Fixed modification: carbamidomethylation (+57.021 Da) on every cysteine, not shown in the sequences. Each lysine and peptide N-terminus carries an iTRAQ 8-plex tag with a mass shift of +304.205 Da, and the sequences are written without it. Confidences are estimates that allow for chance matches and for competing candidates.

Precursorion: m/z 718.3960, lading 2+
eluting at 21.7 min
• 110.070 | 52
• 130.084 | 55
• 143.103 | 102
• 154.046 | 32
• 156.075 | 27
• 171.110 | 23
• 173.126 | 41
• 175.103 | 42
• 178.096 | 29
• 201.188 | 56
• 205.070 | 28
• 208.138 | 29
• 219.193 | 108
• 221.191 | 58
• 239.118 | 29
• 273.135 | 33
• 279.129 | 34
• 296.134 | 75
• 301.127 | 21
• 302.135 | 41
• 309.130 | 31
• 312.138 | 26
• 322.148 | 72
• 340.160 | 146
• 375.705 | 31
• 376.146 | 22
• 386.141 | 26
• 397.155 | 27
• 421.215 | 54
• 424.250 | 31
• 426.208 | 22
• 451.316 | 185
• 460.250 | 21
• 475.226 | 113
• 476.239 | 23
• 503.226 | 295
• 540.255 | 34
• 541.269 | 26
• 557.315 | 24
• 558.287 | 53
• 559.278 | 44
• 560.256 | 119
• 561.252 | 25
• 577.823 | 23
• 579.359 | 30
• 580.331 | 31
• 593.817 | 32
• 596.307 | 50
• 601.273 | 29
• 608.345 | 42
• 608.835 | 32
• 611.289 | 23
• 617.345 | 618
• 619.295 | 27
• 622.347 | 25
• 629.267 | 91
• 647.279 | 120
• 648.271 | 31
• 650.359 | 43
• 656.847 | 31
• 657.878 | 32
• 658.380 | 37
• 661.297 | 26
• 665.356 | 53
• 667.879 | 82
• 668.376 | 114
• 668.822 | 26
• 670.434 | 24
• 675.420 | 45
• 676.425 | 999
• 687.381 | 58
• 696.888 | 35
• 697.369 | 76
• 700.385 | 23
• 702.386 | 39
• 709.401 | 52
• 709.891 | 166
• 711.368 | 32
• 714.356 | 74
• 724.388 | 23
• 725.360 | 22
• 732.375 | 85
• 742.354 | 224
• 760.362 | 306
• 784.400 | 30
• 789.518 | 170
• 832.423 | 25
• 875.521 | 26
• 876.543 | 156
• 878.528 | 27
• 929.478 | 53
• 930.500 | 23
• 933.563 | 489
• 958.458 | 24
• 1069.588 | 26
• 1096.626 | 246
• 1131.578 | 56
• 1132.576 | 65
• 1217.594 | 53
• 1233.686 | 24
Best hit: no confident match
Observed mass: 1434.777 Da

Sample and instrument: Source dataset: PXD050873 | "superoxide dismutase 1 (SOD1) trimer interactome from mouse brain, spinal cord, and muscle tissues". The specimen is from Mus musculus. Tissue homogenized for total protein; purified SOD1 dimer/trimer proteins covalently linked to magnetic carboxyl beads for pull-down; bound proteins eluted and identified by MALDI TOF/TOF mass spectrometry (5800 TOF/TOF), results processed in Scaffold. Enzymatic digestion was performed using trypsin. Acquisition instrument: 5800 TOF/TOF.